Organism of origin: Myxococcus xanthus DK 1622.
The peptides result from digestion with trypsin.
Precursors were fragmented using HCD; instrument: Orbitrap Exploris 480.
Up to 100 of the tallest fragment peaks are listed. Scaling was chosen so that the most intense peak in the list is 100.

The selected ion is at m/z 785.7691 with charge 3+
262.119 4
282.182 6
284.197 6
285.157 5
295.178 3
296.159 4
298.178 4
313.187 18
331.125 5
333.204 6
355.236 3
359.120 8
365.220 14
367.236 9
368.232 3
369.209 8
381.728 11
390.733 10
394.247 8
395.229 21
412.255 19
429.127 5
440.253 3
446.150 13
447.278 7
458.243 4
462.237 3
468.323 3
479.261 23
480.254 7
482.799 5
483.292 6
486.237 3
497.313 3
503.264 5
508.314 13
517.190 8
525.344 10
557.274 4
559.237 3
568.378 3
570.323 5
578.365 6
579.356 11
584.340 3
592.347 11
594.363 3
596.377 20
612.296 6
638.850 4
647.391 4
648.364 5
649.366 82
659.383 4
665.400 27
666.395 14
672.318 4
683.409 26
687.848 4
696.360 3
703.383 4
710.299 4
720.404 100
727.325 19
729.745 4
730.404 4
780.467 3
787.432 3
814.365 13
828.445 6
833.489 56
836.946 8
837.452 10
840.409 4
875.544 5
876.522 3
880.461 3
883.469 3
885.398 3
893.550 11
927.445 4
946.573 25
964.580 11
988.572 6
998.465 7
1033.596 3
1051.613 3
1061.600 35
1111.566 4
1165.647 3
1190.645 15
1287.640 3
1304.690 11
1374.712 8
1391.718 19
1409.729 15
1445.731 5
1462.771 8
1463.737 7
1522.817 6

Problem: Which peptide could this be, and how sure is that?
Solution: QLAVLASPLASNEDLLAGLNFAK - 99%

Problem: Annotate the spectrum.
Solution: 262.119 -> internal-NF; 282.182 -> internal-PLA; 284.197 -> internal-LAV; 285.157 -> internal-GLN; 295.178 -> b3-H2O; 296.159 -> b3-NH3; 298.178 -> internal-SPL; 313.187 -> b3; 331.125 -> internal-SNE; 355.236 -> internal-AVLA; 359.120 -> internal-NED; 365.220 -> y3; 394.247 -> b4-H2O; 395.229 -> b4-NH3; 412.255 -> b4; 446.150 -> internal-SNED; 462.237 -> y4-NH3; 479.261 -> y4; 508.314 -> b5-NH3; 525.344 -> b5; 568.378 -> a6; 578.365 -> b6-H2O; 579.356 -> b6-NH3; 592.347 -> y5; 596.377 -> b6; 612.296 -> internal-PLASNE; 649.366 -> y6; 665.400 -> b7-H2O; 683.409 -> b7; 687.848 -> y13-NH3²⁺; 696.360 -> y13²⁺; 703.383 -> y7-NH3; 720.404 -> y7; 780.467 -> b8; 828.445 -> y16-NH3²⁺; 833.489 -> y8; 836.946 -> y16²⁺; 837.452 -> y16²⁺ 13C; 875.544 -> b9-H2O; 876.522 -> b9-NH3; 880.461 -> y17²⁺; 893.550 -> b9; 946.573 -> y9; 964.580 -> b10; 1033.596 -> b11-H2O; 1051.613 -> b11; 1061.600 -> y10; 1165.647 -> b12; 1190.645 -> y11; 1304.690 -> y12; 1391.718 -> y13; 1409.729 -> b14; 1445.731 -> y14-NH3; 1462.771 -> y14; 1522.817 -> b15

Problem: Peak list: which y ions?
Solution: y3, y4, y5, y6, y7, y8, y9, y10, y11, y12, y13, y14, y16 and y17.